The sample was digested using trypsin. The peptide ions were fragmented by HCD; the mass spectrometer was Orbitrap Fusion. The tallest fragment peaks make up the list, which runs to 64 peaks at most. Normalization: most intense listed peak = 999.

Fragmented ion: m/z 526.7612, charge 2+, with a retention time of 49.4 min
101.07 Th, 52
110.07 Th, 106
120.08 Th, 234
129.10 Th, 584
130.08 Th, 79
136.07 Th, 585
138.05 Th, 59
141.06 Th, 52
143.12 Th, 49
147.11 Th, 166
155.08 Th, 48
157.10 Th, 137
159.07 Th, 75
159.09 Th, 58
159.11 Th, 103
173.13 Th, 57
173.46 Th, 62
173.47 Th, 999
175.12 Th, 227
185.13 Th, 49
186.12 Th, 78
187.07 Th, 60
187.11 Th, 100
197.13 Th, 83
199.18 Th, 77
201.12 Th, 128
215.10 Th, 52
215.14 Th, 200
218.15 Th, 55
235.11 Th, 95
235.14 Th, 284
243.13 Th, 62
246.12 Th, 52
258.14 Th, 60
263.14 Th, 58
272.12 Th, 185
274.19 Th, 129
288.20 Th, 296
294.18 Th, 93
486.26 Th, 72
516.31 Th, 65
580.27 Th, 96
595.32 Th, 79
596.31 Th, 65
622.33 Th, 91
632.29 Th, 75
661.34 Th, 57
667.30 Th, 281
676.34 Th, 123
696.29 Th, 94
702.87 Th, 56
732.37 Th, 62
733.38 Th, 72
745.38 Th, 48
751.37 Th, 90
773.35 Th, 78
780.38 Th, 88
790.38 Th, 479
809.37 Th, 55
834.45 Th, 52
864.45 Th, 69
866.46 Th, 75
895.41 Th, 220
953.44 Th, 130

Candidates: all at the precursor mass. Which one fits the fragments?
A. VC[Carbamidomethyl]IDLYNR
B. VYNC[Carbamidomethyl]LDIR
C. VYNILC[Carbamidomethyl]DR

B - VYNC[Carbamidomethyl]LDIR. Series b and y, matched ions: 2 for A, 7 for B and 5 for C.

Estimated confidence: secure
Assigned peaks: 136.07 (immonium Y); 175.12 (y1+); 235.14 (a2+); 263.14 (b2+); 288.20 (y2+); 516.31 (y4+); 676.34 (y5+); 773.35 (y6-NH3+); 790.38 (y6+); 953.44 (y7+)